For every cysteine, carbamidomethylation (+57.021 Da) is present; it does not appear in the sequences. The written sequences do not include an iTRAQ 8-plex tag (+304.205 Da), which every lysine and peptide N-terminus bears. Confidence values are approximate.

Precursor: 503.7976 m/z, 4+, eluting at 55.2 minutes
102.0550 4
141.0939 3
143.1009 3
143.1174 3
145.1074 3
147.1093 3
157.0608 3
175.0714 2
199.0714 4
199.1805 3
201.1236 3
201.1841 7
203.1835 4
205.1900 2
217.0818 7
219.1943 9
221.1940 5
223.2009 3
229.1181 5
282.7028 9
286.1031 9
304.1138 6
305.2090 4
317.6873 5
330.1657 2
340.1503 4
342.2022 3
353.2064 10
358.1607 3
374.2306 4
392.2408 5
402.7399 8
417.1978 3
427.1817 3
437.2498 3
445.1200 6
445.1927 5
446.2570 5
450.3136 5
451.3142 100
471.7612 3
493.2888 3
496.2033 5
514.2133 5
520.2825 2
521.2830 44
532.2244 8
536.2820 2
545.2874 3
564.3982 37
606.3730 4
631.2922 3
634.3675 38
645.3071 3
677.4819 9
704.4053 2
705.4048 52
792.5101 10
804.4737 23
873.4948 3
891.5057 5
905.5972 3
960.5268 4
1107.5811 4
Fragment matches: 451.3142 = y1; 564.3982 = y2; 282.7028 = y2(2+); 677.4819 = y3; 792.5101 = y4; 905.5972 = y5; 392.2408 = b1; 521.2830 = b2; 634.3675 = b3; 705.4048 = b4; 804.4737 = b5; 891.5057 = b6; 1107.5811 = b8; 873.4948 = b6-18; 960.5268 = b7-18; 493.2888 = a2; 606.3730 = a3; 157.0608 = SS-18 internal; 175.0714 = SS internal; 199.0714 = SE-18 internal; 201.1236 = LD-28 internal; 217.0818 = SE internal; 229.1181 = LD internal; 286.1031 = SSE-18 internal; 304.1138 = SSE internal; 330.1657 = SEL internal; 340.1503 = ELD-18 internal; 342.2022 = LDL internal; 358.1607 = ELD internal; 417.1978 = SSEL internal; 445.1927 = SELD internal; 102.0550 = E immonium; 305.2090 = cleaved tag
Leading candidate: SELAVSSELDLLK (firm)
Modifications: only the fixed ones; Elemental formula: C75[13C]14H154N20[15N]2O29; Share of listed intensity explained: 76%; Cleavages seen: 11 of 12; Measured neutral mass: 2011.161 Da; Order taken from the database: S7-E8

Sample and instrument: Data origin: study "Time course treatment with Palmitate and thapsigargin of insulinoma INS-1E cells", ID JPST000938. The sample originates from Rattus rattus. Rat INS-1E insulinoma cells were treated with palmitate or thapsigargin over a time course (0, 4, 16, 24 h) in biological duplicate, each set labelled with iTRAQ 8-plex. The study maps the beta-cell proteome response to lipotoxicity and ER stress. Proteolysis: trypsin. For these measurements the instrument was LTQ Orbitrap Velos and fragmentation was done by HCD.